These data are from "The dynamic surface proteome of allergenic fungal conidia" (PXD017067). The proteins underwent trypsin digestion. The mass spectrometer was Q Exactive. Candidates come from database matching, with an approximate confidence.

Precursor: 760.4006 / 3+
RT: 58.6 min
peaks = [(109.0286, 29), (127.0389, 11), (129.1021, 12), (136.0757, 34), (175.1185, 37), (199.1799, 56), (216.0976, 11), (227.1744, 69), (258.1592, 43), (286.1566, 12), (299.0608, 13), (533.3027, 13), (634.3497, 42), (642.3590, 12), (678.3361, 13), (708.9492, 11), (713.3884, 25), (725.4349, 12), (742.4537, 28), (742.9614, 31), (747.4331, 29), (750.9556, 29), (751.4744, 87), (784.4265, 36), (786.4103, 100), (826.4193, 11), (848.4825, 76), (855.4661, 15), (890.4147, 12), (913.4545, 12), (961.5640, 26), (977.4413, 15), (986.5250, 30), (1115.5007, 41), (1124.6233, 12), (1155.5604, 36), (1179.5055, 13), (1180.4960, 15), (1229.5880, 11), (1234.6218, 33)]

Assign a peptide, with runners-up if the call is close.
IARDSVAAAGQDYLTITSLSAR - 0.90

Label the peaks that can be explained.
imm(Y) at 136.0757, y1 at 175.1185, y5 at 533.3027, y6 at 634.3497, b6 at 642.3590, b7 at 713.3884, y7 at 747.4331, b8 at 784.4265, y8 at 848.4825, b9 at 855.4661, y9 at 961.5640, y10 at 1124.6233, b12 at 1155.5604